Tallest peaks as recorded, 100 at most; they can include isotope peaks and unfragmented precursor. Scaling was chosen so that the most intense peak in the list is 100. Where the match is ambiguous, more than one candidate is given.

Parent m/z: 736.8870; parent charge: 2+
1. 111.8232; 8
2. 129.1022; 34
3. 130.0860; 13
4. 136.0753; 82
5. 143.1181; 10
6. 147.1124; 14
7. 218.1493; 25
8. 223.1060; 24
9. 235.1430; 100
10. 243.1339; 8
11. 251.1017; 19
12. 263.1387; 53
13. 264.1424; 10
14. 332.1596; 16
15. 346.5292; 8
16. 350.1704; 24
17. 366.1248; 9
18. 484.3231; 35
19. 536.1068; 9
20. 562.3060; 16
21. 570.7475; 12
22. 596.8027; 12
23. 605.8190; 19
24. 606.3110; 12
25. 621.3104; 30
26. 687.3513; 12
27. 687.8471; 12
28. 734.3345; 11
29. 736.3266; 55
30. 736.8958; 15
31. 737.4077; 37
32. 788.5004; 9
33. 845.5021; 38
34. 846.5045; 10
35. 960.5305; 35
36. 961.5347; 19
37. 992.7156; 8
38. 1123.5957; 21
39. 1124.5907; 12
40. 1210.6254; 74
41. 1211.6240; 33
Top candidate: VYSYDGSLKLEAK
P(correct): 99%
Alternative assignments: -
Explained intensity: 72%
Bonds covered: 7 of 12
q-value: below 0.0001
Organism: Bacillus atrophaeus
Order not shown by the fragments: G6-E11
Ions assigned: y1-H2O = 129.1022; y1-NH3 = 130.0860; immonium Y = 136.0753; y1 = 147.1124; y2 = 218.1493; int YS-CO = 223.1060; a2 = 235.1430; int LE = 243.1339; int YS = 251.1017; b2 = 263.1387; b2 M+1 = 264.1424; b3-H2O = 332.1596; b3 = 350.1704; y10^2+ = 562.3060; y11^2+ = 605.8190; y12^2+ = 687.3513; y12^2+ M+1 = 687.8471; y8 = 845.5021; y8 M+1 = 846.5045; y9 = 960.5305; y9 M+1 = 961.5347; y10 = 1123.5957; y10 M+1 = 1124.5907; y11 = 1210.6254; y11 M+1 = 1211.6240

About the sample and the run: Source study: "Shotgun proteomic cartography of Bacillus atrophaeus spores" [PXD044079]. organism=Bacillus atrophaeus ATCC 9372. Sample conditions: strain: ATCC 9372; material: spores; extract: SDS-PAGE single band, trypsin digest. Digested with trypsin. Tandem mass spectra were obtained on Q Exactive HF.